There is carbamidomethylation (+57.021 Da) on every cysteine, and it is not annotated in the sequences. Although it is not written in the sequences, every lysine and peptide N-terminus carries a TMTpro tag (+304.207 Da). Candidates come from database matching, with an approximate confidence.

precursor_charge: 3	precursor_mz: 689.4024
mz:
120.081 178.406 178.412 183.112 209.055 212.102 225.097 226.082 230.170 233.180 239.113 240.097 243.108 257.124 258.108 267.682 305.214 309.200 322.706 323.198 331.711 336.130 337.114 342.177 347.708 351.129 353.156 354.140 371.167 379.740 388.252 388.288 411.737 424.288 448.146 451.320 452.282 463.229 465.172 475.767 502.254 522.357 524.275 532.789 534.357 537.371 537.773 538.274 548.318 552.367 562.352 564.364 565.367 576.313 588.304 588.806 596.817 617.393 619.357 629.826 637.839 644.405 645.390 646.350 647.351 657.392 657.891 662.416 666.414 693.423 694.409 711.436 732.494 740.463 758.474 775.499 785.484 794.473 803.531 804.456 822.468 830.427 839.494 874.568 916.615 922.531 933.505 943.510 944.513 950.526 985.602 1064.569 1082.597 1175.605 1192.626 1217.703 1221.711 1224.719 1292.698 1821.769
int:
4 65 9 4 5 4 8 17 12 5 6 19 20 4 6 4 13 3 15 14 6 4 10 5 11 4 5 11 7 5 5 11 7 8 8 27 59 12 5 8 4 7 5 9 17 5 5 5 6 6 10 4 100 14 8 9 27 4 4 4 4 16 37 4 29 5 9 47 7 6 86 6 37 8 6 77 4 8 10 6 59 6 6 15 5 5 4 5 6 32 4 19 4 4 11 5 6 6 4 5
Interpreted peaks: 451.320 (y1 +K), 534.357 (y2 +T[-18.0106]), 267.682 (y2^2), 662.416 (y3 +Q), 331.711 (y3^2), 775.499 (y4 +L), 388.252 (y4^2), 874.568 (y5 +V), 452.282 (b1 +F), 565.367 (b2 +L), 694.409 (b3 +E), 822.468 (b4 +Q), 950.526 (b5 +Q), 1064.569 (b6 +N), 1192.626 (b7 +Q), 644.405 (y3-18), 645.390 (y3-17), 322.706 (y3-18^2), 323.198 (y3-17^2), 758.474 (y4-17), 379.740 (y4-17^2), 985.602 (y6-17), 804.456 (b4-18), 933.505 (b5-17), 1175.605 (b7-17), 424.288 (a1), 537.371 (a2), 666.414 (a3), 794.473 (a4), 922.531 (a5), 212.102 (int(QT[-18.0106])), 240.097 (int(EQ-18)), 243.108 (int(QN)), 257.124 (int(QQ)), 258.108 (int(EQ)), 342.177 (int(NQV)), 371.167 (int(QQN)), 120.081 (imm. F), 305.214 (tag ion)
Leading candidate: FLEQQNQVLQT[-18.0106]K, probability 0.90
Mods: dehydration on T11
Molecular formula: C81[13C]14H154N20[15N]4O26
Theoretical neutral mass: 2065.1817 Da
Precursor mass error: +1.8 ppm
Measured neutral mass: 2065.185 Da

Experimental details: Species: Homo sapiens. Cleavage enzyme: trypsin. The spectra come from Orbitrap Fusion Lumos, and fragmentation was by HCD.